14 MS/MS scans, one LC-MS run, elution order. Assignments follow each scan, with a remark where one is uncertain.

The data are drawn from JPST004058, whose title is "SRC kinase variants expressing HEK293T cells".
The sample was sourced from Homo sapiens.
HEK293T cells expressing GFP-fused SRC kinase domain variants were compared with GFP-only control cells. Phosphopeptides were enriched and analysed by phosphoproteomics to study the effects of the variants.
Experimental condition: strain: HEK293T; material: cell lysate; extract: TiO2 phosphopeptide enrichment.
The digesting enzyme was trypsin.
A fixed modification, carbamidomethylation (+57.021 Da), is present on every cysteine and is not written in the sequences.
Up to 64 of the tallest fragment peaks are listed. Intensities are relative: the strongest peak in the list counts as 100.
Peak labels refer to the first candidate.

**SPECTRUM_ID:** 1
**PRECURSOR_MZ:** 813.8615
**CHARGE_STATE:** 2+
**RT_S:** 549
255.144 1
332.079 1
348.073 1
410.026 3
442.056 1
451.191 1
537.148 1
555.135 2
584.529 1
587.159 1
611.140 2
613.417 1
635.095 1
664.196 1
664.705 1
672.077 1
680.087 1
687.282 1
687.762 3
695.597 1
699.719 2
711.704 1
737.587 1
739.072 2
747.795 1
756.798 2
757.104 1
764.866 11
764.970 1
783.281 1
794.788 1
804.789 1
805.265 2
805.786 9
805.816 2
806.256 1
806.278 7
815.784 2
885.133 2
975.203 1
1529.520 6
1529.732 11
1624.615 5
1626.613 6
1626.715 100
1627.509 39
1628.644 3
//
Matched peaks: 255.144 y2-NH3; 764.866 prec-H3PO4++; 1626.715 prec
What it could be:
  RKTSQS(+79.97)EEEEAPR [25%]
  RKTS(+79.97)QSEEEEAPR [20%]
  RKT(+79.97)SQSEEEEAPR [10%]
Observed mass: 1625.708 Da

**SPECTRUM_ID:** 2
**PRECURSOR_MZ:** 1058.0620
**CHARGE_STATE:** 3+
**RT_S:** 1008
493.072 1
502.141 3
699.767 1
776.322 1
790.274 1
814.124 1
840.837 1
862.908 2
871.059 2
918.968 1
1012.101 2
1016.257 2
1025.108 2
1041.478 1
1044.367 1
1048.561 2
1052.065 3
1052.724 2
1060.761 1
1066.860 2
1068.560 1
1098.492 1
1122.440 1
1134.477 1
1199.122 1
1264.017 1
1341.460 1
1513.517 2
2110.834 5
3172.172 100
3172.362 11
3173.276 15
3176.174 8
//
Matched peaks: 699.767 y15++; 1041.478 y12; 1044.367 b12-H2O; 1052.065 prec-H2O+++; 1098.492 y13; 1264.017 y28++; 1513.517 b33++; 2110.834 y22
What it could be:
  SGGNSY(+79.97)GSGGASYNPGSHGGY(+79.97)GGGSGGGSSYQGK [15%]
  SGGNSY(+79.97)GSGGASY(+79.97)NPGSHGGYGGGSGGGSSYQGK [10%]
Observed mass: 3171.164 Da

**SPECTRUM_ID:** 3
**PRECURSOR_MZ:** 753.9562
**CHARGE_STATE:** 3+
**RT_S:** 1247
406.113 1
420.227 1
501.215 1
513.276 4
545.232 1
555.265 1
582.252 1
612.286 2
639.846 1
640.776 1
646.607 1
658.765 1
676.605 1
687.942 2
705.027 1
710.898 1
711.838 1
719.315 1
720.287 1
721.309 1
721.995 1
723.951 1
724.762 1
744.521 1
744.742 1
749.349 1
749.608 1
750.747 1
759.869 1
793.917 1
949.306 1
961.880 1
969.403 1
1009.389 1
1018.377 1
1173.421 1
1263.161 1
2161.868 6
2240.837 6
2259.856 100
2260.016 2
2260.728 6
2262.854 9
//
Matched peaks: 406.113 b3; 501.215 y9++; 513.276 y5; 721.309 prec-H3PO4+++; 969.403 y18-H3PO4++; 1009.389 y18-H2O++; 1018.377 y18++; 2259.856 prec
What it could be:
  SHT(+79.97)PSFTSCSSSHS(+79.97)PPGPSR [45%]
  SHT(+79.97)PSFTSCSSS(+79.97)HSPPGPSR [5%]
Observed mass: 2258.847 Da

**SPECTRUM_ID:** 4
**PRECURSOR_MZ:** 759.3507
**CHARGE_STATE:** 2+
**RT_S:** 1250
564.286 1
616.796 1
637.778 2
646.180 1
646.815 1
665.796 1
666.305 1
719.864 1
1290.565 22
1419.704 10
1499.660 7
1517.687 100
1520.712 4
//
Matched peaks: 666.305 y5; 1290.565 y11; 1517.687 prec
What it could be:
  NLPSGYGYRPAS(+79.97)R [20%]
  NLPSGYGY(+79.97)RPASR [20%]
  NLPSGY(+79.97)GYRPASR [15%]
Observed mass: 1516.687 Da

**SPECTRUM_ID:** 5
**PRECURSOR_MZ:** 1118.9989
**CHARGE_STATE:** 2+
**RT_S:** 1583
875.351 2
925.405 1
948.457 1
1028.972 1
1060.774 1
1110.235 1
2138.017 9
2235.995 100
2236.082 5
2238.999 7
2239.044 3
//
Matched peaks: none
What it could be: none found
Observed mass: 2235.983 Da

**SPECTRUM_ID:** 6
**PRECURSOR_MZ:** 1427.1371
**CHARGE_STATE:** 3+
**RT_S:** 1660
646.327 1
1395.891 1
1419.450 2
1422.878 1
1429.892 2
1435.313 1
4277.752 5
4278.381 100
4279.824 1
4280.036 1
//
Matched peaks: none
What it could be: not identified
Observed mass: 4278.389 Da

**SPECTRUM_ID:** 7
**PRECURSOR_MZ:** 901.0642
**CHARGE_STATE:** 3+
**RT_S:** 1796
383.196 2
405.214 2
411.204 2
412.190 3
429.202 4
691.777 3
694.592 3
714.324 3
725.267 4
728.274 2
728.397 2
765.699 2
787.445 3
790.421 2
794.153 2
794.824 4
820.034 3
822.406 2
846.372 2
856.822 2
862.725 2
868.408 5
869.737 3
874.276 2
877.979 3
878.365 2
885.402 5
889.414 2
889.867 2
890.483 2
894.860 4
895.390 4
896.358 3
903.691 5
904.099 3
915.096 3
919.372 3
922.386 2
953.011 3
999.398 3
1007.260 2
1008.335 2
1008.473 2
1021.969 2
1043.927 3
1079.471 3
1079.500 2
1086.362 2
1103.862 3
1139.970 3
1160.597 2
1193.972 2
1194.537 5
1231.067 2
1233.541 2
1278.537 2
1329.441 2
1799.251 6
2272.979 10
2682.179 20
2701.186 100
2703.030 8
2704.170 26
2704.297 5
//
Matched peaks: 429.202 b4; 728.274 b7-H2O; 868.408 prec-H3PO4+++; 885.402 y16++; 895.390 prec-NH3+++; 1021.969 y19++; 1079.471 y20++; 2272.979 y21; 2701.186 prec
What it could be:
  EDALDDSVSSSSVHAS(+79.97)PLASS(+79.97)PVRK [20%]
  EDALDDSVSSSSVHAS(+79.97)PLAS(+79.97)SPVRK [5%]
  EDALDDSVSSSS(+79.97)VHASPLASS(+79.97)PVRK [5%]
Observed mass: 2700.171 Da

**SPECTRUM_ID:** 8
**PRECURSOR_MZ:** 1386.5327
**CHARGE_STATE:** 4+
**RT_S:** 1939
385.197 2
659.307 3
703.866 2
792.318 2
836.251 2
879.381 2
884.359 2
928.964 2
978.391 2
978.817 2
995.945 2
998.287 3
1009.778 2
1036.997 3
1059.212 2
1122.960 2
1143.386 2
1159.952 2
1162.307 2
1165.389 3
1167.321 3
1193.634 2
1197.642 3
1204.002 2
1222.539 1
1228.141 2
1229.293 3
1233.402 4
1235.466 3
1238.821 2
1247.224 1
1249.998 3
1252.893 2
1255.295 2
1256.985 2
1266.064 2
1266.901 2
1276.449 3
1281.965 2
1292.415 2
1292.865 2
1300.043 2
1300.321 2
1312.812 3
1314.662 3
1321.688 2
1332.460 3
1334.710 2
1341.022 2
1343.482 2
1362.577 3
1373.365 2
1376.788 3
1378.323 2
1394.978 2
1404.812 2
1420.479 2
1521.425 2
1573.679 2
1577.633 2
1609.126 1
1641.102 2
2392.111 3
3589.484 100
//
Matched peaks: none
What it could be: no reliable match
Observed mass: 5542.102 Da

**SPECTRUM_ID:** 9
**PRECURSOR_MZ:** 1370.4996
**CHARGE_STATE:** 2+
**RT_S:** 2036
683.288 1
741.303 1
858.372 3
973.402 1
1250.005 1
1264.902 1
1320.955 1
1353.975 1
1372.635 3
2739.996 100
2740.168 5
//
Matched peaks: 683.288 b8; 858.372 y8; 973.402 y9; 2739.996 prec
What it could be:
  GAYGGGYGGYDDY(+79.97)GGYNDGYGFGSDR [20%]
  GAYGGGYGGY(+79.97)DDYGGYNDGYGFGSDR [20%]
  GAYGGGYGGYDDYGGY(+79.97)NDGYGFGSDR [10%]
Observed mass: 2738.985 Da

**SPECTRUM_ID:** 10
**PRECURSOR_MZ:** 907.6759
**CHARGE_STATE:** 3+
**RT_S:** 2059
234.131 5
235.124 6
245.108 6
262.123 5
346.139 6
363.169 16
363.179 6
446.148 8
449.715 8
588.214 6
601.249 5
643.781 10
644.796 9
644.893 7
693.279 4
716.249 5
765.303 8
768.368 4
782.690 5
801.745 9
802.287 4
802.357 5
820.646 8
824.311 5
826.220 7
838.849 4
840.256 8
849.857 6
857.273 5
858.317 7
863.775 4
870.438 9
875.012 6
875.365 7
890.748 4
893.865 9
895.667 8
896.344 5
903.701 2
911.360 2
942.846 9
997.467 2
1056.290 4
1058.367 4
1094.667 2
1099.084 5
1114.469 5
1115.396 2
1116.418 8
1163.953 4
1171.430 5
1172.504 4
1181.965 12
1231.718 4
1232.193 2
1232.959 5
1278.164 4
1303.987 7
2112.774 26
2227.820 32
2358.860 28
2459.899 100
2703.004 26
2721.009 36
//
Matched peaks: 262.123 b2; 346.139 b3-NH3; 363.169 b3; 643.781 y10++; 765.303 y11++; 875.012 prec-H3PO4+++; 1171.430 y18-NH3++; 1172.504 y9; 1303.987 y20++; 2112.774 y16; 2227.820 y17; 2358.860 y18; 2459.899 y19; 2721.009 prec
What it could be:
  NFTMDTESS(+79.97)VY(+79.97)NFEGEDYREK [25%]
  NFTMDTES(+79.97)SVY(+79.97)NFEGEDYREK [25%]
  NFTMDT(+79.97)ESSVY(+79.97)NFEGEDYREK [20%]
  NFTMDTESSVY(+79.97)NFEGEDY(+79.97)REK [15%]
Protein's organism: Homo sapiens
Observed mass: 2720.006 Da

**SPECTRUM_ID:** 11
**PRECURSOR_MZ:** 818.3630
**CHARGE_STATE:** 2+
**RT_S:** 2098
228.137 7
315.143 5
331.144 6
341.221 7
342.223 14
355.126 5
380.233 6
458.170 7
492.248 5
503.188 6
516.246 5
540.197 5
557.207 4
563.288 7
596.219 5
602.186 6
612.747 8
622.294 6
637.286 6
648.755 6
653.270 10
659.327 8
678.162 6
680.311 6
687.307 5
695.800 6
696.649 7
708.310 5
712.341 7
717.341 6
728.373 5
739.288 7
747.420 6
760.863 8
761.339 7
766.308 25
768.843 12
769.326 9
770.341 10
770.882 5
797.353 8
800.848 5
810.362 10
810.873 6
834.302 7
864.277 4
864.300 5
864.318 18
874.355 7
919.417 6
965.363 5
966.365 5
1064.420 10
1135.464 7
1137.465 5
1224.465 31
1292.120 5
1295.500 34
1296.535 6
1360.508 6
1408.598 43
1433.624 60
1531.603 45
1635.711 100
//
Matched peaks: 228.137 b2; 331.144 int. AMQ; 341.221 b3; 492.248 y4; 602.186 int. QTY(+79.97)E; 612.747 y9++; 695.800 y11-H2O++; 864.318 y6; 965.363 y7; 966.365 y7 M+1; 1224.465 y9; 1295.500 y10; 1408.598 y11; 1635.711 prec
What it could be:
  VQLAMQTY(+79.97)EMVDK [99%]
Observed mass: 1634.711 Da

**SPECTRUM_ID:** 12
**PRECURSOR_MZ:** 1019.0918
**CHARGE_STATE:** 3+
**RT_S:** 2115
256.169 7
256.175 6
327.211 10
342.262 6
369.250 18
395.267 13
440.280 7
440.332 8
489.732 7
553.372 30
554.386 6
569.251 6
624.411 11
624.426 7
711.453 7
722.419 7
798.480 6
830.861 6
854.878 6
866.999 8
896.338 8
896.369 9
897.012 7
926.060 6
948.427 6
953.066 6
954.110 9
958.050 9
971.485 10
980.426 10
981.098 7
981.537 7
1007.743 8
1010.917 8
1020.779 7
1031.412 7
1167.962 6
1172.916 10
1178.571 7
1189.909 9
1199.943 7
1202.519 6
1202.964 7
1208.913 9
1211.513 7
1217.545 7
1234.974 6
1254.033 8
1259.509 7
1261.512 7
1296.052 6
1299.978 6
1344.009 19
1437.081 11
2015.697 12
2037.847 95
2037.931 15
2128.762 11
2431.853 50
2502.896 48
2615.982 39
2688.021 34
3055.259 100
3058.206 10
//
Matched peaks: 256.169 b3; 369.250 b4; 440.280 b5; 553.372 b6; 569.251 y9++; 624.411 b7; 711.453 b8; 798.480 b9; 1172.916 y19++; 1202.964 y21-H3PO4++; 1259.509 y22-H3PO4++; 1299.978 y22-NH3++; 1344.009 y23++; 2128.762 y17; 2431.853 y20; 2502.896 y21; 2615.982 y22; 3055.259 prec
What it could be:
  LAALALASSENSSS(+79.97)T(+79.97)PEECEEMSEKPK [20%]
  LAALALASSENSS(+79.97)ST(+79.97)PEECEEMSEKPK [15%]
  LAALALASSENS(+79.97)SST(+79.97)PEECEEMSEKPK [15%]
  LAALALASSENSSST(+79.97)PEECEEMS(+79.97)EKPK [10%]
Observed mass: 3054.254 Da

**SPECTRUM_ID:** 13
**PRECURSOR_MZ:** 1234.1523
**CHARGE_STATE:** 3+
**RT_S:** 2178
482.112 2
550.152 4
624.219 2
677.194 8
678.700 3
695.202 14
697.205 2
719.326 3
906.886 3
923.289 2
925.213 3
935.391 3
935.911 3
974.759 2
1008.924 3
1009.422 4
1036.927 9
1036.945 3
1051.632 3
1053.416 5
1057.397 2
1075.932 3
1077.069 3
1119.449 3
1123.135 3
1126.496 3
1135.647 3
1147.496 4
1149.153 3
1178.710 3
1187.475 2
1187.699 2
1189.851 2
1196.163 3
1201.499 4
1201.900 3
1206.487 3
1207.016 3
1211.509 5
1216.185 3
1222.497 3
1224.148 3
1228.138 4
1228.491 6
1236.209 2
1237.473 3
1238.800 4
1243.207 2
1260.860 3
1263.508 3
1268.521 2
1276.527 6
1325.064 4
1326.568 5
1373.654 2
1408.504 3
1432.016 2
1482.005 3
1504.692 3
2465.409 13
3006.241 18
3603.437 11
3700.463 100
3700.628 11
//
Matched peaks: 677.194 b7-H2O; 695.202 b7; 719.326 y13++; 923.289 b9; 1036.927 y20++; 1053.416 b11-H3PO4; 1201.499 prec-H3PO4+++; 1211.509 y23++; 1228.138 prec-H2O+++; 1228.491 prec-NH3+++; 1325.064 y25++; 1408.504 b13; 3006.241 y28
What it could be:
  (-17.03)-QGSGS(+79.97)SQPMEVQEGYGFGSGDDPY(+79.97)SSAEPHVSGVK [30%]
  (-17.03)-QGS(+79.97)GSSQPMEVQEGYGFGSGDDPY(+79.97)SSAEPHVSGVK [15%]
  (-17.03)-QGSGSS(+79.97)QPMEVQEGYGFGSGDDPY(+79.97)SSAEPHVSGVK [5%]
Observed mass: 3699.435 Da

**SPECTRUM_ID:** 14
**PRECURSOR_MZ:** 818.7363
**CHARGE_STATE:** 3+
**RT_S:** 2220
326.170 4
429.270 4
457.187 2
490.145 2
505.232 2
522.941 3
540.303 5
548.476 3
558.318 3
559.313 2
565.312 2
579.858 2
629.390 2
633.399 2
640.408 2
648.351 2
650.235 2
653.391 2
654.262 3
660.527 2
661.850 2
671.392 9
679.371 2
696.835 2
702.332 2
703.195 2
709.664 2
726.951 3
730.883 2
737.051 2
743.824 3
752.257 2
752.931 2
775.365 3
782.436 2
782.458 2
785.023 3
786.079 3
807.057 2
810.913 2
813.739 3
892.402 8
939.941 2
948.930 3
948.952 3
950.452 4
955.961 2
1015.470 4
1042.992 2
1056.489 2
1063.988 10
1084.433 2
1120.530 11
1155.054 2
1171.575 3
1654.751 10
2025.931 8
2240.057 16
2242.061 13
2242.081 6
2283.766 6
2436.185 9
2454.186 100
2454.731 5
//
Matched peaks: 429.270 b4; 540.303 b5-H2O; 558.318 b5; 653.391 b6-H2O; 671.392 b6; 709.664 y18+++; 782.436 b7-H2O; 786.079 prec-H3PO4+++; 892.402 y15++; 939.941 y16-H2O++; 948.952 y16++; 1063.988 y18++; 1120.530 y19++; 1654.751 y14; 2025.931 y17; 2240.057 y19; 2454.186 prec
What it could be:
  ITLTEIEPSVETTTQEKT(+79.97)PEK [60%]
  ITLTEIEPSVETTT(+79.97)QEKTPEK [10%]
  ITLTEIEPSVETT(+79.97)TQEKTPEK [5%]
  ITLTEIEPSVET(+79.97)TTQEKTPEK [5%]
Protein's organism: Homo sapiens
Observed mass: 2453.187 Da